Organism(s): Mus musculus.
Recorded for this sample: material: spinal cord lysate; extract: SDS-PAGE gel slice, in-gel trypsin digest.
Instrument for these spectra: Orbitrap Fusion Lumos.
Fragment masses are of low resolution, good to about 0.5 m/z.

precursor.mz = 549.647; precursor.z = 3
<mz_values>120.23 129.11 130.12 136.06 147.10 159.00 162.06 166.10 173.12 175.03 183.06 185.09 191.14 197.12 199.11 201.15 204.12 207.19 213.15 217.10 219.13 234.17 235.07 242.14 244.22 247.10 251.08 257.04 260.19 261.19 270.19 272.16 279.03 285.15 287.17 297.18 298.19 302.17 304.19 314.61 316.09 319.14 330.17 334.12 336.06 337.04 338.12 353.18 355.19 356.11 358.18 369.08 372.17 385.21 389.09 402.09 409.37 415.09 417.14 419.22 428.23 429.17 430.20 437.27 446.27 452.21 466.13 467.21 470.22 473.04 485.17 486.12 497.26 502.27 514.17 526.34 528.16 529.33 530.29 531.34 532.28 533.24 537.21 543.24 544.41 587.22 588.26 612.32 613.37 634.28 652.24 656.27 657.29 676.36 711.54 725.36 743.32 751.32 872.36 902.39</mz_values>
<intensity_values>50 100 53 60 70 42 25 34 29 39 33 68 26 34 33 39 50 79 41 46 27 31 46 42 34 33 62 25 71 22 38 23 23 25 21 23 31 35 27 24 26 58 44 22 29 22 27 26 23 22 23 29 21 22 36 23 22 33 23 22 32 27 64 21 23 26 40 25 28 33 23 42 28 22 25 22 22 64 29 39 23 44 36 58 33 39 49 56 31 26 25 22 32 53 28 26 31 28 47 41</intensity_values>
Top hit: KLWDISEVM(ox)VGILK, 0.99
Molecular formula: C76H127N17O21S
Theoretical neutral mass: 1645.9113 Da
Protein match: Retinol dehydrogenase 14 (Rdh14, Q9ERI6)
Position in protein: 321-334
Species: Mus musculus
Peak labels: {"147.10": "y1", "260.19": "y2", "430.20": "y4", "529.33": "y5", "676.36": "y6", "242.14": "b2", "428.23": "b3", "543.24": "b4", "272.16": "b4^2", "656.27": "b5", "743.32": "b6", "372.17": "b6^2", "872.36": "b7", "355.19": "y3-H2O", "725.36": "b6-H2O", "159.00": "immonium W", "530.29": "y5 iso1"}